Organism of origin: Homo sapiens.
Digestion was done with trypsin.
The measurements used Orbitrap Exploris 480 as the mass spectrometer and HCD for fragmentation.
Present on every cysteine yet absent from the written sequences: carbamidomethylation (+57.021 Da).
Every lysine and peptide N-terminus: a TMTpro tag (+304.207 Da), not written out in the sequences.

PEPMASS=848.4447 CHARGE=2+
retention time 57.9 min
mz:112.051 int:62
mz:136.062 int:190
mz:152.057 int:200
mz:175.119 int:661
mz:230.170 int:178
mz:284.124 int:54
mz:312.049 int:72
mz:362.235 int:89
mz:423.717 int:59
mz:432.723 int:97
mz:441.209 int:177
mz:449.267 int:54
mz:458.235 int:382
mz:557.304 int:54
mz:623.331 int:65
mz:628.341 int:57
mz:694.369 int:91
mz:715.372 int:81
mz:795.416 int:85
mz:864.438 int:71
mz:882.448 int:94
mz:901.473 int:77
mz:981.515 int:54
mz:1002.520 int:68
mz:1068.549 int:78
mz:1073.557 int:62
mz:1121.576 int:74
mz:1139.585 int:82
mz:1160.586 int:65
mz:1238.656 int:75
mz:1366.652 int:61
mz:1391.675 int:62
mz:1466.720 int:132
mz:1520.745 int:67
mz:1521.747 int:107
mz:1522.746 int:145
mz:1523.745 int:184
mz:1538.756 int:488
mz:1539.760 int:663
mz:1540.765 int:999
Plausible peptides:
#1 GSSSATSVSAVPADR (prob. 99%)
Modifications: only the fixed ones
Formula: C63[13C]7H119N19[15N]2O27
Error: -0.7 ppm
Protein: Zinc finger protein 185 (ZNF185, O15231)
Taxon: Homo sapiens
Measured neutral mass: 1694.875 Da
Stretches of unproven order: P12-D14
Assignments: 175.119: y(1), 284.124: int PAD, 362.235: b(1), 441.209: y(4)-NH3, 449.267: b(2), 458.235: y(4), 557.304: y(5), 623.331: b(4), 628.341: y(6), 694.369: b(5), 715.372: y(7), 795.416: b(6), 864.438: b(7)-H2O, 882.448: b(7), 901.473: y(9), 981.515: b(8), 1002.520: y(10), 1068.549: b(9), 1073.557: y(11), 1121.576: b(10)-H2O, 1139.585: b(10), 1160.586: y(12), 1238.656: b(11)